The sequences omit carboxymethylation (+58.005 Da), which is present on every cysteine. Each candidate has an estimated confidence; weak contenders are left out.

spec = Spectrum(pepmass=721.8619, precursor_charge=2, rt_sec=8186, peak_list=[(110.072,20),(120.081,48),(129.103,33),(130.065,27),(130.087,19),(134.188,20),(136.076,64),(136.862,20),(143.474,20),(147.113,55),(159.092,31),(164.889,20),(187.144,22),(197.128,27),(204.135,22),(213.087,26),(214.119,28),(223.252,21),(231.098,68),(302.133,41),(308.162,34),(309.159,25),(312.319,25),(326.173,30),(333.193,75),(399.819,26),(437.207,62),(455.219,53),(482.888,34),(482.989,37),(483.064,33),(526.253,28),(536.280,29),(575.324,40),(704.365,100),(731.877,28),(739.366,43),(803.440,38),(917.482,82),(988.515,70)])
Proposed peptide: (-17.03)-QLTEANVEEIWK
Posterior probability: 0.99
Formula: C65H99N15O22
Mass error: +0.2 ppm
Backbone bonds with an ion: 8 of 11
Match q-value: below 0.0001
Species: Homo sapiens
Order taken from the database: Q1-T3, E9-I10
Interpreted peaks: y5 (704.365), y7 (917.482), y2 (333.193), y8 (988.515), internal TE (231.098), b4-H2O (437.207), y1 (147.113), b4 (455.219), b7 (739.366), internal TEA (302.133), y4 (575.324), y6 (803.440), b3-H2O (308.162), y1-H2O (129.103), immonium W (159.092), b3 (326.173), internal NV (214.119), b5 (526.253), a2 (197.128), internal TE-H2O (213.087), y1-NH3 (130.087)

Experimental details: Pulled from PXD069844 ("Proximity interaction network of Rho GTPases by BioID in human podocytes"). Organism: Homo sapiens. Conditions of this sample: material: immortalized podocytes, streptavidin pulldown; treatment: BioID bait Cdc42; genotype: wild type. Digestion protease: trypsin. Spectrometer: Orbitrap Fusion.